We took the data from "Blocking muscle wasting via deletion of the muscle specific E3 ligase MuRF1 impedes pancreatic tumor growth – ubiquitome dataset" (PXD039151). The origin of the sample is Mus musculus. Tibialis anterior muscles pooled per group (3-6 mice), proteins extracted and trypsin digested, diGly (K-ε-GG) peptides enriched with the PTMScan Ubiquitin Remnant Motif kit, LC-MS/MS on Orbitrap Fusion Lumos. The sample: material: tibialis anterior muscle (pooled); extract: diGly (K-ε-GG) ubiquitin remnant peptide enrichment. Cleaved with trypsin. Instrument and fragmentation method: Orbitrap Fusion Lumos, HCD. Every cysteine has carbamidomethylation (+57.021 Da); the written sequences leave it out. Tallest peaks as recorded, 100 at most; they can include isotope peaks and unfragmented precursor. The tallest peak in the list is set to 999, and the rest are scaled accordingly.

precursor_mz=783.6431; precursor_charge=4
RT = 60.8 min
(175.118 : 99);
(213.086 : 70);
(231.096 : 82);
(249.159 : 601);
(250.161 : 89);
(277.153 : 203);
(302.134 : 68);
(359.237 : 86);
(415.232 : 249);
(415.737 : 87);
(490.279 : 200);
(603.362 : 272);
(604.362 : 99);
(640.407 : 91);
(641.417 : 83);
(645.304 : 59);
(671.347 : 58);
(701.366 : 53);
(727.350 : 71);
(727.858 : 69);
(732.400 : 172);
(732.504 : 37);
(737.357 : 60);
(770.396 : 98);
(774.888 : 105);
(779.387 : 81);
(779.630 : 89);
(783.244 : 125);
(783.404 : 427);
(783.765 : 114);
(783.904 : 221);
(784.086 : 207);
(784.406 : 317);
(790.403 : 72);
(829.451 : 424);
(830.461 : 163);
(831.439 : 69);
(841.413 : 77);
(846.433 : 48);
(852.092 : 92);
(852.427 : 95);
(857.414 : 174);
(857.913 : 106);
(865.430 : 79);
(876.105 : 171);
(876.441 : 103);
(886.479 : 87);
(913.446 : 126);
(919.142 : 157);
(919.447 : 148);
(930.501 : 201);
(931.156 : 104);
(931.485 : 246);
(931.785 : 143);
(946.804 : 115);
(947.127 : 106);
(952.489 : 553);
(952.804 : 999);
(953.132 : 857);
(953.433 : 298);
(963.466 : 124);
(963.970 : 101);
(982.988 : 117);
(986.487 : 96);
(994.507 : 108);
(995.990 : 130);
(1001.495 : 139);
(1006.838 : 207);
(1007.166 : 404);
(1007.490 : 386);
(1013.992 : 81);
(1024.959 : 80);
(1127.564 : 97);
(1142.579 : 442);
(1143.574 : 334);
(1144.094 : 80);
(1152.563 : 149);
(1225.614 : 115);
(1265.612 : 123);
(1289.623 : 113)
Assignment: LYTEAWDKDKTQIHIM[Oxidation]PDTPEIMLAR
Reliability: very high
Lower-ranked matches: none
Mods: oxidation on M16; Molecular formula: C139H219N35O43S2; Intensity explained: 43%; Bond coverage: 14 of 25; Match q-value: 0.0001; From protein: Nebulin (Neb, A0A571BF58); Species: Mus musculus; Neutral mass: 3130.543 Da
Peak annotations:
175.118,y1
213.086,PD internal
231.096,TE internal
249.159,a2
250.161,a2 isotope
277.153,b2
302.134,TEA internal
359.237,y3
415.232,y7^2+
415.737,y7^2+ isotope
490.279,y4
603.362,y5
604.362,y5 isotope
645.304,y11^2+
732.400,y6
770.396,y13^2+
779.387,parent-NH3^4+
829.451,y7
830.461,y7 isotope
852.092,y21^3+
852.427,y21^3+ isotope
865.430,b14^2+
913.446,b15-NH3^2+
930.501,y8
952.489,y24^3+
986.487,b25^3+
1006.838,y25^3+
1007.166,y25^3+ isotope
1142.579,y10
1143.574,y10 isotope
1225.614,y11-CH4SO
1289.623,y11